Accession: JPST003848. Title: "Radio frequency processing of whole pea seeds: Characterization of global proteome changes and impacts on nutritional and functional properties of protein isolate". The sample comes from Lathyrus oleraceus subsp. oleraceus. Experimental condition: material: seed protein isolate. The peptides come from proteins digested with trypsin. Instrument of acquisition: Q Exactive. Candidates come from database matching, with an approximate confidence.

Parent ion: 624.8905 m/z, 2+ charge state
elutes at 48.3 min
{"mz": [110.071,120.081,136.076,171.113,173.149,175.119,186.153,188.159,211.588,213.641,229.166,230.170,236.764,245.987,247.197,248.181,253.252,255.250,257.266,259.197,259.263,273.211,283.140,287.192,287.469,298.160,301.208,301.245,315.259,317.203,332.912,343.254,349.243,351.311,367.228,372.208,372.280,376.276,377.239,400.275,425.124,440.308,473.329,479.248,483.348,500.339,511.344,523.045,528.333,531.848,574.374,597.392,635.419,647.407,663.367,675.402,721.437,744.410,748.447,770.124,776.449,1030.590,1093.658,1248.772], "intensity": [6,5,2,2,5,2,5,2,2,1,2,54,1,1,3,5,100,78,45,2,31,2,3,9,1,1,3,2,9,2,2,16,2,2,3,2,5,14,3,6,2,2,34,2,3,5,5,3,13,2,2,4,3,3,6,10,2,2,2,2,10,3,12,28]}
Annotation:
mz,ion
376.276,y1+ +K[+229.1629]
473.329,y2+ +P
574.374,y3+ +T
721.437,y4+ +F
287.192,b1+ +[+229.1629]-G
400.275,b2+ +L
528.333,b3+ +Q
675.402,b4+ +F
776.449,b5+ +T
259.197,a1+
372.280,a2+
500.339,a3+
647.407,a4+
1248.772,p+
120.081,imm F
230.170,intact tag
Candidates, best first: {"[+229.1629]-GLQFTPK[+229.1629]": "99%"}
Formula: C53[13C]8H99N11[15N]2O14
Precursor mass error: +1.7 ppm
Cleavages seen: 6 of 6
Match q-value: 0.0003
Precursor neutral mass: 1247.766 Da